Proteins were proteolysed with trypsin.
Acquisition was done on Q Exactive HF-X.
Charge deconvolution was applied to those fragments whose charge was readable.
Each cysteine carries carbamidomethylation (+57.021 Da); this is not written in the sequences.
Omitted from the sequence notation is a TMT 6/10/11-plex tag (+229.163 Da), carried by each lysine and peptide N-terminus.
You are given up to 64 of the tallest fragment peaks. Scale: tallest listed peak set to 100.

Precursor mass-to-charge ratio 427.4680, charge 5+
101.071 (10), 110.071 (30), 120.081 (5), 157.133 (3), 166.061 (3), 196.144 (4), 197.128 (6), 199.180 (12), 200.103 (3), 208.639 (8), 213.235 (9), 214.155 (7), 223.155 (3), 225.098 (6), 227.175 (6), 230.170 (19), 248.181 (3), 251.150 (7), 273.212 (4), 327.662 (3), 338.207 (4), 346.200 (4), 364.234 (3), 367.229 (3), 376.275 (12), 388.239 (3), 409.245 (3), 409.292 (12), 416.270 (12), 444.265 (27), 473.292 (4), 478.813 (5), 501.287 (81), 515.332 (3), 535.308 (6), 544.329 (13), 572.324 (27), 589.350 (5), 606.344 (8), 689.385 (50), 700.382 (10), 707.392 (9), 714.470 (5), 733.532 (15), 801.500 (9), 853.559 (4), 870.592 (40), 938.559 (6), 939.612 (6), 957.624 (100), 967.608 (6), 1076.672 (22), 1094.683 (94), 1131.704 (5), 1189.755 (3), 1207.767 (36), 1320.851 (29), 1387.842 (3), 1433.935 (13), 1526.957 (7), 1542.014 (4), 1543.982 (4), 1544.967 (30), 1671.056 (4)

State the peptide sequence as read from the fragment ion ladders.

The neutral mass calculated from the precursor m/z 427.4680 and charge 5+ is 2132.304 Da.

y series from the C-terminal end, starting value H2O + H+ (19.018):
y1 376.275: +357.257 = K(+229.16)
y2 733.532: +357.257 = K(+229.16)
y3 870.592: +137.060 = H
y4 957.624: +87.032 = S
y5 1094.683: +137.059 = H
y6 1207.767: +113.084 = L/I
y7 1320.851: +113.084 = L/I
y8 1433.935: +113.084 = L/I
What remains between the final y ion and the whole peptide (MH+)? 699.38 = a gap (residues unknown)

Starting from a proton (1.007), the b series reads from the N-terminus:
b2 444.265: +443.258 = a gap that may be D + V, after taking off the terminal +229.16 (this step gives no order)
b3 501.287: +57.022 = G
b4 572.324: +71.037 = A
b5 700.382: +128.058 = Q

From these steps alone: [gap 443.258]GAQLLLHSHKK. I and L are not distinguished.

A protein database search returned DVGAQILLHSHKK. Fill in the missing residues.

Gap 443.258 -> (tmt)-DV (443.258)
Whole peptide: calculated 2132.304 Da, measured 2132.304.

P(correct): 99%
Ions assigned: 101.071 is Imm-Q; 110.071 is Imm-H; 199.180 is internal-IL-CO; 200.103 is internal-AQ; 223.155 is internal-LH-CO; 225.098 is internal-HS; 227.175 is internal-IL; 230.170 is intact tag; 251.150 is internal-LH; 364.234 is internal-LLH; 376.275 is y1; 416.270 is a2; 444.265 is b2; 473.292 is a3; 501.287 is b3; 544.329 is a4; 572.324 is b4; 700.382 is b5; 733.532 is y2; 853.559 is y3-NH3; 870.592 is y3; 939.612 is y4-H2O; 957.624 is y4; 1076.672 is y5-H2O; 1094.683 is y5; 1189.755 is y6-H2O; 1207.767 is y6; 1320.851 is y7; 1433.935 is y8; 1543.982 is y9-H2O; 1544.967 is y9-NH3